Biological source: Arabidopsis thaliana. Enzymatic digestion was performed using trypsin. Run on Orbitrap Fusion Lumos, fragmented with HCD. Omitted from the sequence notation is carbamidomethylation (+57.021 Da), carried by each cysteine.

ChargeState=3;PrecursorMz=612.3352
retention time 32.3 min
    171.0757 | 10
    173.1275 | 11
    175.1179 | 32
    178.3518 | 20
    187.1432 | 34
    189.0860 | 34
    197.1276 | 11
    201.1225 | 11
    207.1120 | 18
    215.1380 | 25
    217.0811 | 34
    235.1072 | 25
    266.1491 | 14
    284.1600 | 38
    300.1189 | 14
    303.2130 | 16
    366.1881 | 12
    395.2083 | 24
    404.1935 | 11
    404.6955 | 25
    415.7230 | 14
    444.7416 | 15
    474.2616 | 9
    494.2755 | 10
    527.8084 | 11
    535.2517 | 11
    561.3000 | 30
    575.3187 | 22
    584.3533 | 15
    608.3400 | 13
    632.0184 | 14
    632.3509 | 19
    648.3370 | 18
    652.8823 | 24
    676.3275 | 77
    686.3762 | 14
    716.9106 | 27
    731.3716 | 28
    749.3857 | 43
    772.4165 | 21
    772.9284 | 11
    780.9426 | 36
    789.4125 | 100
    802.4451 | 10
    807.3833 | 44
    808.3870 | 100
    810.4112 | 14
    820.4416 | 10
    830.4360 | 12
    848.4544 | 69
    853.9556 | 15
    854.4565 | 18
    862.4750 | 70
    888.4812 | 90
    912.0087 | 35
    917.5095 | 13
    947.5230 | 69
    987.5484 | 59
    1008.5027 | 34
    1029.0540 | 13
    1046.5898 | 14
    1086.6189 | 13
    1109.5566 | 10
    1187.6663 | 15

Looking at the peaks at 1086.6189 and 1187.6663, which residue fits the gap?
The match is threonine (T): gap 101.0474, residue mass 101.0477.

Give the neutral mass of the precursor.
Taking the proton mass 1.00728 off the m/z and then multiplying by 3 gives 1833.984 Da.

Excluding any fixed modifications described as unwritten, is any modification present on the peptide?
No, there is none to report.

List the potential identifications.
1. KYGADITVVVIDEEKR - 99%

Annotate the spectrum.
175.1179 y1+; 303.2130 y2+; 561.3000 y4+; 676.3275 y5+; 789.4125 y6+; 395.2083 y6++; 888.4812 y7+; 444.7416 y7++; 987.5484 y8+; 494.2755 y8++; 1086.6189 y9+; 1187.6663 y10+; 772.4165 y14++; 853.9556 y15++; 535.2517 b5+; 648.3370 b6+; 749.3857 b7+; 848.4544 b8+; 947.5230 b9+; 474.2616 b9++; 1046.5898 b10+; 731.3716 b7-H2O+; 366.1881 b7-H2O++; 830.4360 b8-H2O+; 415.7230 b8-H2O++; 173.1275 internal TV-CO; 187.1432 internal IT-CO; 197.1276 internal IT-H2O; 201.1225 internal TV; 215.1380 internal IT; 854.4565 y15++ isotope

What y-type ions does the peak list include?
y1, y2, y4, y5, y6, y7, y8, y9, y10, y14 and y15.

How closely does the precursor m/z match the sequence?
Expected m/z 612.3352; deviation +0.1 ppm.

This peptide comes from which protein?
UspA domain-containing protein (AXX17_At5g66020, A0A178UCV0), residues 114 to 129 (other genes whose proteins hold it: 3).